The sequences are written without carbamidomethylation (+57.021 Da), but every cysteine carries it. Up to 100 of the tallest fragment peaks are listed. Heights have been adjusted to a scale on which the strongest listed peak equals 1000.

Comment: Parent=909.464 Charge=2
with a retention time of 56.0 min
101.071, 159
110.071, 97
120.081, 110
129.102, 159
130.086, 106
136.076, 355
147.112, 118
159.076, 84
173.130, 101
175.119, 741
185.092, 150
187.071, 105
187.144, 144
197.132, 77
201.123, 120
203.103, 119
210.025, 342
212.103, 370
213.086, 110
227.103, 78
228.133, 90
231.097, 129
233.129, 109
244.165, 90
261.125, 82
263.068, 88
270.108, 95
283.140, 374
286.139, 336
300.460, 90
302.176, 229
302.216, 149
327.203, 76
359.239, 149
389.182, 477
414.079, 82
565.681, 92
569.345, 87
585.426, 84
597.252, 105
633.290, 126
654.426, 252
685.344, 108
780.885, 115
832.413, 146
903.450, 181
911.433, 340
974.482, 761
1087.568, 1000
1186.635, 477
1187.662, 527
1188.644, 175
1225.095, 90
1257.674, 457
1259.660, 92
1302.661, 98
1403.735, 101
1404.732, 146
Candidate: TTTEQAVIAAAKEEAER (high, 99%)
PTMs: none | Explained intensity: 40% | Cleavages seen: 9 of 16 | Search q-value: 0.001 | Source protein: Cathepsin propeptide inhibitor domain-containing protein (PTTT1_LOCUS478, A0A8J9SWT6) | Neutral mass: 1816.913 Da
Fragment annotation:
  1087.568 y(10)
  974.482 y(9)
  175.119 y(1)
  1186.635 y(11)
  1257.674 y(12)
  286.139 b(3)-H2O
  903.450 y(8)
  101.071 imm Q
  185.092 b(2)-H2O
  832.413 y(7)
  633.290 y(5)
  203.103 b(2)
  327.203 internal IAAA

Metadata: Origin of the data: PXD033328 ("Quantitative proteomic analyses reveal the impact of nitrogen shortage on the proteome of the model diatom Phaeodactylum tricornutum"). Taxonomy: Phaeodactylum tricornutum. The sample: strain: Pt1 CCMP2561; material: cells; time: 7 days. Digest: trypsin. Spectra were recorded on Q Exactive HF using HCD fragmentation.